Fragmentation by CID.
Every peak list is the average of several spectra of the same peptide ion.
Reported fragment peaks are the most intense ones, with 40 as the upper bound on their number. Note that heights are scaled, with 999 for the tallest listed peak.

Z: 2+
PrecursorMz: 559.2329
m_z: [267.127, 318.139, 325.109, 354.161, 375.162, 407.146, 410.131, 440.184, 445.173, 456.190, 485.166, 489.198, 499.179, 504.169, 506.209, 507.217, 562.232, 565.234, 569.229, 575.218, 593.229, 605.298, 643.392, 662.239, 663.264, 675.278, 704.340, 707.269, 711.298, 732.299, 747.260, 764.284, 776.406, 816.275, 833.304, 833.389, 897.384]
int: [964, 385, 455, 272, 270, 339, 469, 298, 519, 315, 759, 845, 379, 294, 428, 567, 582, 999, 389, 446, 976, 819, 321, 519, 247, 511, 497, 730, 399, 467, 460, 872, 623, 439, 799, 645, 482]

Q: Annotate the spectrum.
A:
- y2 +TF, 267.127
- y3 +S, 354.161
- y6 +WNG, 711.298
- b4, 407.146
- b5 +W, 593.229
- b6 +N, 707.269
- b7 +G, 764.284
- y5-H2O, 507.217
- y8-H2O, 897.384
- b5-H2O, 575.218
- b7-NH3, 747.260
- b8-H2O, 833.304
- a5, 565.234
- int WNGS, 445.173

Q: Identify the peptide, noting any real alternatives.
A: SDFGWNGSTF [0.99]

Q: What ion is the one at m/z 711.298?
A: m/z 711.298 = y6; the last 6 residues (WNGSTF), charge 1+.

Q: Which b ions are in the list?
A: b4, b5, b6 and b7.

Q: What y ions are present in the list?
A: y2, y3 and y6.